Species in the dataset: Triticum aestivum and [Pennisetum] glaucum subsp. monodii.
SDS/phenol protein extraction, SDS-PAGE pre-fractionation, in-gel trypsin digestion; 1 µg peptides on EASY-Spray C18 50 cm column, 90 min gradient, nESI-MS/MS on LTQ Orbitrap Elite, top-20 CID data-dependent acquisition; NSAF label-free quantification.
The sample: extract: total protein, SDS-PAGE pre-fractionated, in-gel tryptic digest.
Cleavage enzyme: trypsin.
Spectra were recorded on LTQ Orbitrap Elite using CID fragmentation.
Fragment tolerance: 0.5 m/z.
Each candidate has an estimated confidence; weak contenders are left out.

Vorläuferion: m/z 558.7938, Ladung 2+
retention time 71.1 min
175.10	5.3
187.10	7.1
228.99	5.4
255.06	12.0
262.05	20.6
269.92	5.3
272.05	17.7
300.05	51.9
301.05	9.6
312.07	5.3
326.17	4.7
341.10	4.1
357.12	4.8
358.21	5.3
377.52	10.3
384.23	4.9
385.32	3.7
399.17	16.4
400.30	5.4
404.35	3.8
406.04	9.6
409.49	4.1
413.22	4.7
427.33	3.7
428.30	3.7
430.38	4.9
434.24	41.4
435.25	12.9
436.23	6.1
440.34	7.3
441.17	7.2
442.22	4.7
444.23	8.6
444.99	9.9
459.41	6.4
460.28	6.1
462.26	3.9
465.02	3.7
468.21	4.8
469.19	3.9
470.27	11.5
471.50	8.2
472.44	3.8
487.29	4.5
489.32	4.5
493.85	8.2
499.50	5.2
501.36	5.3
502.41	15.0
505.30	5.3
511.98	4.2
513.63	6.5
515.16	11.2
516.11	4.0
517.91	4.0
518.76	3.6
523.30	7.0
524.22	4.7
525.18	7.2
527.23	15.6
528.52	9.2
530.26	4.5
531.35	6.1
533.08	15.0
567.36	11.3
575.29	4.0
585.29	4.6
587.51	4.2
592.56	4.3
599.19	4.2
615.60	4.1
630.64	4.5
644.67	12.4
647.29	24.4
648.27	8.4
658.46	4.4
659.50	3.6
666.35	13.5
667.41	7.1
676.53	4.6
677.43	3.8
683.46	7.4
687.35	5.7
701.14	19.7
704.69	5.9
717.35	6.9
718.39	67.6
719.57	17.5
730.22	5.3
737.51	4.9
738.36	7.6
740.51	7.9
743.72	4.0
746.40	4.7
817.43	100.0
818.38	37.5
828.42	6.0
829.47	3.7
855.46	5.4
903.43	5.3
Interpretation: LWVANVGDSR
ID confidence: 99%
Elemental formula: C49H77N15O15 | Monoisotopic mass: 1115.5724 Da | Precursor mass error: +0.6 ppm | Intensity explained: 55% | Neutral mass: 1115.573 Da | Residues the ladder does not order: none
Interpreted peaks:
175.10 → y1
262.05 → y2
434.24 → y4
533.08 → y5
647.29 → y6
718.39 → y7
817.43 → y8
502.41 → y9^2+
300.05 → b2
399.17 → b3
470.27 → b4
683.46 → b6
740.51 → b7
855.46 → b8
515.16 → y5-H2O
567.36 → b5-NH3
666.35 → b6-NH3
272.05 → a2
400.30 → b3 isotope
435.25 → y4 isotope
516.11 → y5-H2O isotope
648.27 → y6 isotope
667.41 → b6-NH3 isotope
719.57 → y7 isotope
818.38 → y8 isotope